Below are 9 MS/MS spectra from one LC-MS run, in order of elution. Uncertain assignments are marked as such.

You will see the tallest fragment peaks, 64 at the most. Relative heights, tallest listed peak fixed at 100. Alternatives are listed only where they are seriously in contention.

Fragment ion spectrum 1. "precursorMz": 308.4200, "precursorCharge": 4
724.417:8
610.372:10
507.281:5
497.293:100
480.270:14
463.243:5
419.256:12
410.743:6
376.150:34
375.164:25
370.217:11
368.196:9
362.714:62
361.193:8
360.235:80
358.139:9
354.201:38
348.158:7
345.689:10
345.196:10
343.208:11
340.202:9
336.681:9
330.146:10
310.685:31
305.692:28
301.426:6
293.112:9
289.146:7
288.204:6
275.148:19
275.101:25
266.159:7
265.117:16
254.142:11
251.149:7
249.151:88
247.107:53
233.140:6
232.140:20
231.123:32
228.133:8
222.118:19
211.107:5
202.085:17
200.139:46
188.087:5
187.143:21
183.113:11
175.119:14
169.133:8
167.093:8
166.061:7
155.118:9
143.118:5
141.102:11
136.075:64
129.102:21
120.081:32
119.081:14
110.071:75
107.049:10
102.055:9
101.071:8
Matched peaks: 102.055 [a1]; 110.071 [H immonium]; 136.075 [Y immonium]; 175.119 [y1]; 200.139 [internal-IN-28]; 228.133 [internal-IN]; 249.151 [y3^2]; 251.149 [internal-IH]; 265.117 [a2]; 275.101 [b2-18]; 293.112 [b2]; 305.692 [y4^2]; 343.208 [y2-17]; 354.201 [y5-17^2]; 360.235 [y2]; 362.714 [y5^2]; 376.150 [b3-18]; 410.743 [y6-17^2]; 419.256 [y6^2]; 480.270 [y3-17]; 497.293 [y3]; 610.372 [y4]; 724.417 [y5]
Sequence: EYTINIHK(+57.02)R 70%

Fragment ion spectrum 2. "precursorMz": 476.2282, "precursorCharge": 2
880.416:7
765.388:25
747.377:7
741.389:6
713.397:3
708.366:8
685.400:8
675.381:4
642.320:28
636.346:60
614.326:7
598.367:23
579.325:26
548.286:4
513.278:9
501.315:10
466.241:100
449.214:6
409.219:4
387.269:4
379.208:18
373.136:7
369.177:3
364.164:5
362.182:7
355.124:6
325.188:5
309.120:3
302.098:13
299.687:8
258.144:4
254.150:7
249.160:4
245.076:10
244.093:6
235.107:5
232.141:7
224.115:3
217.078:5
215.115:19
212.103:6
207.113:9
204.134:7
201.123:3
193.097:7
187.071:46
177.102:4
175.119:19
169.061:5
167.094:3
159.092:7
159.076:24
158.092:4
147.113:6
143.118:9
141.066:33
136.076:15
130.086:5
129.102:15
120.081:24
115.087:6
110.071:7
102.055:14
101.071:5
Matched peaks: none made
Sequence: none found

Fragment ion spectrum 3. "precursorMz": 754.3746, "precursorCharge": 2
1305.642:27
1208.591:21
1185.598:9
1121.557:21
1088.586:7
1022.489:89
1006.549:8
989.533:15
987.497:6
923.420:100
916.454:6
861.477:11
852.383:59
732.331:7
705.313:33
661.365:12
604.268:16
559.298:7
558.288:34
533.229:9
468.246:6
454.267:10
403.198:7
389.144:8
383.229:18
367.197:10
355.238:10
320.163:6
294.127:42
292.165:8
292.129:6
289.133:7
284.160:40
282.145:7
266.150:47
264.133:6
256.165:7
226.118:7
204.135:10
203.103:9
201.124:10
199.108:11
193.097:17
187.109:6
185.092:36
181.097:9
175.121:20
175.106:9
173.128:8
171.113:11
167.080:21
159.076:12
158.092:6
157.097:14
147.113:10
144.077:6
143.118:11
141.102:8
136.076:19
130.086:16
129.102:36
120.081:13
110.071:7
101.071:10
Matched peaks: 120.081 [F immonium]; 143.118 [internal-VA-28]; 158.092 [y1-17]; 171.113 [internal-VA]; 175.106 [a2]; 175.121 [y1]; 181.097 [internal-TP-18]; 185.092 [b2-18]; 187.109 [internal-SV]; 199.108 [internal-TP]; 203.103 [b2]; 266.150 [internal-PSV-18]; 282.145 [b3-18]; 284.160 [internal-PSV]; 383.229 [internal-PSVV]; 454.267 [internal-PSVVA]; 468.246 [b5-18]; 533.229 [y4]; 604.268 [y5]; 705.313 [y6]; 852.383 [y7]; 923.420 [y8]; 1022.489 [y9]; 1121.557 [y10]; 1208.591 [y11]; 1305.642 [y12]
Sequence: TTPSVVAFTAD(+57.02)GER 40%; or TTPSVVAFTADGE(+57.02)R 35%
The fragments leave the site open.

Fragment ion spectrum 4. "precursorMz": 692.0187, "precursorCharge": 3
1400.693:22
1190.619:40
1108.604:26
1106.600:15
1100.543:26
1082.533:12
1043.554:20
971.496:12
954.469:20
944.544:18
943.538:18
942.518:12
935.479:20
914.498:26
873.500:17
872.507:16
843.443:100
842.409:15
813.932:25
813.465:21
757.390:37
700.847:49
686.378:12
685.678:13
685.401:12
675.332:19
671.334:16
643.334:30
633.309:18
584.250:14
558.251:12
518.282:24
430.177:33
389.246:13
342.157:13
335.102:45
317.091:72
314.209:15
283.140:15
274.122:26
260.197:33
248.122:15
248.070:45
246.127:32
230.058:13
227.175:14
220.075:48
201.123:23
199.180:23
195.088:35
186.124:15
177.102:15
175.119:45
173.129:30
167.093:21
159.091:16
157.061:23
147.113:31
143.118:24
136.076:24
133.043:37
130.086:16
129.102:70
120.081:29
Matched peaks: 129.102 [y1-18]; 130.086 [y1-17]; 133.043 [a1]; 147.113 [y1]; 173.129 [internal-SI-28]; 186.124 [internal-GK]; 199.180 [internal-IL-28]; 201.123 [internal-SI]; 220.075 [a2]; 227.175 [internal-IL]; 230.058 [b2-18]; 248.070 [b2]; 260.197 [y2]; 314.209 [internal-SIL]; 317.091 [b3-18]; 335.102 [b3]; 430.177 [b4-18]; 518.282 [y4]; 633.309 [y5]; 643.334 [y11^2]; 700.847 [y12^2]; 757.390 [y13^2]; 813.932 [y14^2]; 843.443 [y7]; 954.469 [y8-17]; 971.496 [y8]; 1082.533 [y9-18]; 1100.543 [y9]; 1400.693 [y12]
Sequence: C(+57.02)SSILLN(+0.98)GKEQPLDEELK 99%
Modifications: carbamidomethylation on C1 and deamidation on N7
Elemental formula: C88H148N22O33S
Precursor mass error: +2.1 ppm
Explained intensity: 57%
Backbone bonds with an ion: 13 of 17
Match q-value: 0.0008
Protein's organism: Equus caballus

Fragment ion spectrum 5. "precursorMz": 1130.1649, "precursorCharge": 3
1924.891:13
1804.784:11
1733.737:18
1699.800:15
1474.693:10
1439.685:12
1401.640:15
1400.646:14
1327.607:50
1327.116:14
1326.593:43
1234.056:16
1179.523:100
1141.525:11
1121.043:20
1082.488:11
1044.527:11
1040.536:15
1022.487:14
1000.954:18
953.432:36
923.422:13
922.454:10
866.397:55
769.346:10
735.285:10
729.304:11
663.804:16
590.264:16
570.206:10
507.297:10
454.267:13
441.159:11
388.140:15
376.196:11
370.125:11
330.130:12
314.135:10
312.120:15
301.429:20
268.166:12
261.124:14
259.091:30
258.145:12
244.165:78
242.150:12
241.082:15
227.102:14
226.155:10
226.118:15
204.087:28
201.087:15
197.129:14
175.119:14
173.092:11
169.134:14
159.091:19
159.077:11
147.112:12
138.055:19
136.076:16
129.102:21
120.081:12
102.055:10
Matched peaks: 102.055 [a1]; 120.081 [F immonium]; 136.076 [Y immonium]; 159.077 [internal-GT]; 159.091 [W immonium]; 173.092 [a2]; 175.119 [y1]; 201.087 [b2]; 226.118 [internal-PQ]; 227.102 [internal-PE]; 241.082 [internal-EE-18]; 259.091 [internal-EE]; 261.124 [internal-PY]; 312.120 [b3-18]; 314.135 [internal-PES]; 330.130 [b3]; 441.159 [b4-18]; 570.206 [b5-18]; 590.264 [y11^2]; 663.804 [y12^2]; 735.285 [b6]; 769.346 [y7]; 866.397 [y8]; 953.432 [y9]; 1022.487 [y18-18^2]; 1082.488 [y10]; 1179.523 [y11]; 1234.056 [y21^2]; 1326.593 [y12]; 1327.116 [y22^2]; 1327.607 [y22^2 isotope]; 1400.646 [y23^2]; 1439.685 [y13]; 1699.800 [y15]; 1924.891 [y17]
Sequence: EAEEEFWYNQHPQPYIFPESPGGTSYER selected as M+1 98%
Modifications: none
Elemental formula: C155H207N37O50
Explained intensity: 60%
Backbone bonds with an ion: 15 of 27
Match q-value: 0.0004
Protein's organism: Equus caballus

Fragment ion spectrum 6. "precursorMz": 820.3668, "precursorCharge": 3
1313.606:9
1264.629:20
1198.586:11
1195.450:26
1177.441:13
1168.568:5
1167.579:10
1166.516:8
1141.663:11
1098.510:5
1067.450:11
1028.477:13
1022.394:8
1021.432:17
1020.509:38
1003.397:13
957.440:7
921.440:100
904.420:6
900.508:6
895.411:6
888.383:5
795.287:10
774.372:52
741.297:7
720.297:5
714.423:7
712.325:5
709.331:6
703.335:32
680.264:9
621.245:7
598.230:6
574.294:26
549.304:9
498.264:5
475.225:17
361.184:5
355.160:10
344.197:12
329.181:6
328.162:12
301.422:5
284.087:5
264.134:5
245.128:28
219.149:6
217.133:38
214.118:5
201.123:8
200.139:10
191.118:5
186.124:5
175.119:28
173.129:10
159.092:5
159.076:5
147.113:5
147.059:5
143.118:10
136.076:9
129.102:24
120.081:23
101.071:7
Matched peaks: none made
Sequence: not identified

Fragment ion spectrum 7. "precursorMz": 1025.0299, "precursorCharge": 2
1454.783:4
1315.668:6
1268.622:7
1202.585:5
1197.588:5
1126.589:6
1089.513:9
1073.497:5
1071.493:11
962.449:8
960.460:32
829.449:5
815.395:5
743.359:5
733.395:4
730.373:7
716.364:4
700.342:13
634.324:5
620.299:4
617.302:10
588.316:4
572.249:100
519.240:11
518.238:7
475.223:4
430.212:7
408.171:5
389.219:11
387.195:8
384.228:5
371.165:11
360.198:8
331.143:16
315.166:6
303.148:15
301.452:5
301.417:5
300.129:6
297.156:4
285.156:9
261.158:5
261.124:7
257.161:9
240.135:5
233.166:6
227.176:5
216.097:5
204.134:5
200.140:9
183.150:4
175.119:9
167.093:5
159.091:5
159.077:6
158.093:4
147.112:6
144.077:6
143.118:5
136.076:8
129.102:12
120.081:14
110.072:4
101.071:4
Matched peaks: 101.071 [Q immonium]; 120.081 [F immonium]; 136.076 [Y immonium]; 159.077 [internal-SA]; 216.097 [internal-NT]; 227.176 [internal-LL]; 261.124 [internal-PY]; 297.156 [b3-18]; 315.166 [b3]; 389.219 [internal-PYK]; 572.249 [y5]; 620.299 [b6]; 700.342 [y6]; 716.364 [b7-17]; 733.395 [b7]; 829.449 [b8-17]; 960.460 [y8]; 1071.493 [y9-18]; 1089.513 [y9]; 1202.585 [y10]; 1315.668 [y11]
Sequence: VNTFSALLLEPYKPPC(+57.02)AQ selected as M+1 90%
Modifications: carbamidomethylation on C16
Elemental formula: C94H146N22O27S
Explained intensity: 47%
Backbone bonds with an ion: 8 of 17
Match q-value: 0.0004
Protein's organism: Equus caballus

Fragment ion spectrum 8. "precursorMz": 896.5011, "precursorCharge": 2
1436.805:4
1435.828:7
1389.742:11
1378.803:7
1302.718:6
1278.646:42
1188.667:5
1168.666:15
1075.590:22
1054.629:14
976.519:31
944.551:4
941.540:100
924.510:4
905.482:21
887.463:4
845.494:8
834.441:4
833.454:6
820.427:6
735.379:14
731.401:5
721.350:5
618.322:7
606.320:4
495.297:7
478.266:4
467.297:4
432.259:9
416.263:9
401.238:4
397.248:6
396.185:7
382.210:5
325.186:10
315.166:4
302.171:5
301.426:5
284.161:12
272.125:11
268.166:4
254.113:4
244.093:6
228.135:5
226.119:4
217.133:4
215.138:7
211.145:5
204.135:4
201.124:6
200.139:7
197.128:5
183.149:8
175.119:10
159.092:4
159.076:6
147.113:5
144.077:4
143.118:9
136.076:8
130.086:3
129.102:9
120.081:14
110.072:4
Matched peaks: 159.076 [a2]; 175.119 [y1]; 228.135 [internal-GGL]; 244.093 [b3]; 268.166 [internal-LGP]; 325.186 [internal-PLN]; 382.210 [internal-GPLN]; 396.185 [b5-18]; 606.320 [b7-18]; 618.322 [y5]; 721.350 [b8-17]; 731.401 [y6]; 833.454 [b9-18]; 834.441 [b9-17]; 924.510 [y8-17]; 941.540 [y8]; 1054.629 [y9]; 1168.666 [y10]; 1378.803 [y12]; 1435.828 [y13]
Sequence: EGGLGPLNIPLLAD(+57.02)VTR 40%

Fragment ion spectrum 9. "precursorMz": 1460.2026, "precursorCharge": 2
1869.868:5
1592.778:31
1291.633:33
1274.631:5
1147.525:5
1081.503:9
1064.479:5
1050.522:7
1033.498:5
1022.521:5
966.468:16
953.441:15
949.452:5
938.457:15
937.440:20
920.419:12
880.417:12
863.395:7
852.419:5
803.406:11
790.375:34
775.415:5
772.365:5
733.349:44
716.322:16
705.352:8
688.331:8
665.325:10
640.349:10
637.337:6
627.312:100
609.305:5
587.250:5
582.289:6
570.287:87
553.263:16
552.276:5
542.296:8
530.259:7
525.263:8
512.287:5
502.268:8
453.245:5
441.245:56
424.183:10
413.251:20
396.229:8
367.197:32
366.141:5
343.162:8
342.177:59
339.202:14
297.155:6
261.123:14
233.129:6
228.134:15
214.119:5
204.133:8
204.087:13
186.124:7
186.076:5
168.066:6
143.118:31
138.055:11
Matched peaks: 143.118 [a1]; 186.124 [y2-18]; 204.133 [y2]; 214.119 [internal-NV]; 228.134 [b2]; 233.129 [internal-YP-28]; 261.123 [internal-YP]; 339.202 [internal-PLQ]; 342.177 [b3]; 343.162 [internal-NVE]; 367.197 [y3]; 413.251 [a4]; 424.183 [internal-YYP]; 441.245 [b4]; 502.268 [internal-PLQY]; 512.287 [internal-PGFPL]; 530.259 [y4]; 542.296 [a5]; 552.276 [b5-18]; 553.263 [b5-17]; 570.287 [b5]; 587.250 [internal-YYPY]; 627.312 [y5]; 640.349 [internal-PGFPLQ]; 665.325 [internal-PLQYY]; 705.352 [a6]; 716.322 [b6-17]; 733.349 [b6]; 790.375 [y6]; 852.419 [a7]; 863.395 [b7-17]; 880.417 [b7]; 920.419 [b8-17]; 937.440 [b8]; 953.441 [y7]; 1033.498 [b9-17]; 1050.522 [b9]; 1064.479 [y8-17]; 1081.503 [y8]; 1291.633 [y10]; 1592.778 [y13]; 1869.868 [y16]
Sequence: (+57.02)-IGNVEYFGLGGYPGFPLQYYPYYGK 75%

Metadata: The sample was sourced from Equus caballus. Embryo samples concentrated on 10K Amicon filters, short SDS-PAGE, in-gel reduction, alkylation, LysC and trypsin digestion; nano-LC on a 50 cm C18 EasySpray column coupled to a Q Exactive HF-X, data-dependent acquisition, MaxQuant analysis. Experimental condition: material: embryo (conceptus). Digestion was done with trypsin. MS2 fragmentation method: HCD.